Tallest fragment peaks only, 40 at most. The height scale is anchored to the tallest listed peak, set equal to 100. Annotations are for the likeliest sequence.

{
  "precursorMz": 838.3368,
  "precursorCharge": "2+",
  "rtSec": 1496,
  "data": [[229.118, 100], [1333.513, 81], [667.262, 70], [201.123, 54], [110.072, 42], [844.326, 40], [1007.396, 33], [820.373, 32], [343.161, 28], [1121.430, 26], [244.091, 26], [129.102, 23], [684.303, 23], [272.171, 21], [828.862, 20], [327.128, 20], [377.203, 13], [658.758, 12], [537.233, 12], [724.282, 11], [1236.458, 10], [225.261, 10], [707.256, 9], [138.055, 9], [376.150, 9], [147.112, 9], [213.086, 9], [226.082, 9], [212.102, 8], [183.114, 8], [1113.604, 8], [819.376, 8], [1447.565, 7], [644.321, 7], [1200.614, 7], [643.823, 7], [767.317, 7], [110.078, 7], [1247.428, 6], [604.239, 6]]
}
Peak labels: 147.112 -> y1 +K | 377.203 -> y3 +TE | 537.233 -> y4 +C(cam) | 684.303 -> y5 +F | 844.326 -> y6 +C(cam) | 1007.396 -> y7 +Y | 1121.430 -> y8 +N | 1236.458 -> y9 +D | 1333.513 -> y10 +P | 667.262 -> y10++ | 1447.565 -> y11 +N | 724.282 -> y11++ | 229.118 -> b2 +VE | 343.161 -> b3 +N | 129.102 -> y1-H2O | 658.758 -> y10-NH3++ | 201.123 -> a2 | 212.102 -> internal NP | 213.086 -> internal PD | 226.082 -> internal EN-H2O | 244.091 -> internal EN | 327.128 -> internal NPD
Potential peptides: {"VENPDNYC(cam)FC(cam)TEK": "99%"}
Modifications: carbamidomethylation on C8 and carbamidomethylation on C10; Elemental formula: C70H102N18O26S2; Precursor error: -3.8 ppm; Explained intensity: 74%; Source protein: Platelet glycoprotein 4 (CD36, P16671); Position in protein: 304-316; Species: Homo sapiens; Stretches of unproven order: V1-E2, T11-E12

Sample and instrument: Organism(s): Homo sapiens. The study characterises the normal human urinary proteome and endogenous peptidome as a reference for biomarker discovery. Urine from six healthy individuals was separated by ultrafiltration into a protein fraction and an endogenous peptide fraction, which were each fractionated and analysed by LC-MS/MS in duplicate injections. The peptide ions were fragmented by HCD.